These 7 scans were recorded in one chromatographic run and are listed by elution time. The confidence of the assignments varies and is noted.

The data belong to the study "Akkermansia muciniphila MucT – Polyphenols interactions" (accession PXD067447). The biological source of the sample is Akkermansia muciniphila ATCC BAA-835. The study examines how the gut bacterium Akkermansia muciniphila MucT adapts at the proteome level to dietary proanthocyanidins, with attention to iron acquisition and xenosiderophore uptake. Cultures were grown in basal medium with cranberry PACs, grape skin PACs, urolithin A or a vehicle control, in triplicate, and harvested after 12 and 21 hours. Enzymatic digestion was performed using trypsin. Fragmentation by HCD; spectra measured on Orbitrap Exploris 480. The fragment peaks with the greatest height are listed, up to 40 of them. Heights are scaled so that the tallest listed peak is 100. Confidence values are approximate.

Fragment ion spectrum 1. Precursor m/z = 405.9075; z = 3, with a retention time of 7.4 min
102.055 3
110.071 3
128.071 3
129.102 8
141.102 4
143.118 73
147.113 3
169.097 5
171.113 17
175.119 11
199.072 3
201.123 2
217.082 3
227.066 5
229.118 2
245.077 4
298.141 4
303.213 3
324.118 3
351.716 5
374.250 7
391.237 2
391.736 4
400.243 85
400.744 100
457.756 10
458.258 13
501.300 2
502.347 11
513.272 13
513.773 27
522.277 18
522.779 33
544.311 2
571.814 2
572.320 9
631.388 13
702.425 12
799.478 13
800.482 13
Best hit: KATLAEEK(+42.01)KR
Confidence: 40%
Not ruled out: KETELQIARK 15%
The fragments do not clearly separate these candidates.
Ions assigned, taking the likeliest candidate:
ion	m/z
Imm-E	102.055
Imm-K(ac)	143.118
y1	175.119
y2	303.213
y7(2+)	458.258
y9(2+)	544.311
Probable co-eluting peptide: AVEDPAEKAKR/3 at m/z 405.22, with b2 171.113, y3 374.250, y4 502.347, y5 631.388, y6 702.425, y7 799.478

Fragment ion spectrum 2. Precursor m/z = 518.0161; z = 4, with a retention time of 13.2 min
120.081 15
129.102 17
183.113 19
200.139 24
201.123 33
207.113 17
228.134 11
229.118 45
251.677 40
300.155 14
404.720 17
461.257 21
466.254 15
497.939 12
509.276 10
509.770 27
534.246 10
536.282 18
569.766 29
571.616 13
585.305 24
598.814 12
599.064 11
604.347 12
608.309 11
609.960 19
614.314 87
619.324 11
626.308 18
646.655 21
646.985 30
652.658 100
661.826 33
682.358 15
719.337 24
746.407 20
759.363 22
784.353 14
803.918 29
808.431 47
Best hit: no peptide assigned

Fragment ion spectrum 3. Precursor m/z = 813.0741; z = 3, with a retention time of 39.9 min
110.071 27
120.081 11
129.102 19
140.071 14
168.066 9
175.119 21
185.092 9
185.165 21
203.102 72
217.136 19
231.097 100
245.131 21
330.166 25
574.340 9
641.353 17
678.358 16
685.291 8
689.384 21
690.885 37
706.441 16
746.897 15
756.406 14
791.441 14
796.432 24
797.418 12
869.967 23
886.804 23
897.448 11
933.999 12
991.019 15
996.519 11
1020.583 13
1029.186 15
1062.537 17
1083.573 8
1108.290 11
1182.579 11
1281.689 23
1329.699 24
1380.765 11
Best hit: no reliable match
Seems to contain ions of: LMVGGFTKIFELNR/2 at m/z 812.95, with y1 175.119, b2 245.131, y5 678.358, y6 791.441, y8 1020.583, y11 1281.689, y12 1380.765

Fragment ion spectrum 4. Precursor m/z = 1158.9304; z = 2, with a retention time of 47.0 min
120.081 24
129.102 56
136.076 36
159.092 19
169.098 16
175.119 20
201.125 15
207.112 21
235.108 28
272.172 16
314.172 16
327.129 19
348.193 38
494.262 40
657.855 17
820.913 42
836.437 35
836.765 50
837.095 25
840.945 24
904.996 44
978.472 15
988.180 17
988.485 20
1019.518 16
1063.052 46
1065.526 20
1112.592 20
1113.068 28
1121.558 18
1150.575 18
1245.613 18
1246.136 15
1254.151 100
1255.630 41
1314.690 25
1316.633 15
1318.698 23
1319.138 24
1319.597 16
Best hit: no peptide assigned

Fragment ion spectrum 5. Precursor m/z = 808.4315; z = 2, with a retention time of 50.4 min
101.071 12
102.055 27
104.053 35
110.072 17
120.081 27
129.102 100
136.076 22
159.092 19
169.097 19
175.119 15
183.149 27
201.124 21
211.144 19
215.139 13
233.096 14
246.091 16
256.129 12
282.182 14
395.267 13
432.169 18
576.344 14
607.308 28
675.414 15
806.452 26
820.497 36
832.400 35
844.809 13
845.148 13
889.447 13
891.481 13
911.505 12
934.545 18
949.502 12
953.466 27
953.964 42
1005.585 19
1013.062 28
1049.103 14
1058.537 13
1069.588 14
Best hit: unidentified

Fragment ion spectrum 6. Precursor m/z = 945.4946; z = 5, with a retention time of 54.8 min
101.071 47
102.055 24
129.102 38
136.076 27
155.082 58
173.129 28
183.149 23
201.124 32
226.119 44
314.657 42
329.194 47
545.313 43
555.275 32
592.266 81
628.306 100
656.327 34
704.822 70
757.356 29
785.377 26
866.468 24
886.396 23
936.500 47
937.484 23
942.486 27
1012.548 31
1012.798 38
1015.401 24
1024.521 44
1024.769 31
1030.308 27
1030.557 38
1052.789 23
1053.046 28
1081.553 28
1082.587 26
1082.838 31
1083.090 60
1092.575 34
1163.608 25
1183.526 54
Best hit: no confident match

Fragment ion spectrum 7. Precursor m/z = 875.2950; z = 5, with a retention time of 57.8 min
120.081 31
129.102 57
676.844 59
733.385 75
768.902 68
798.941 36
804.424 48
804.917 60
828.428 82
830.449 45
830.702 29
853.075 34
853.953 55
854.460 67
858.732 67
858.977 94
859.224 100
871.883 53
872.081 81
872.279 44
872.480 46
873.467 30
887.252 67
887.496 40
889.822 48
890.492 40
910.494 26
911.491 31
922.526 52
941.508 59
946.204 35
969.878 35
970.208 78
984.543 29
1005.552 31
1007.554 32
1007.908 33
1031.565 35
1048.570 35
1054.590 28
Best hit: unassigned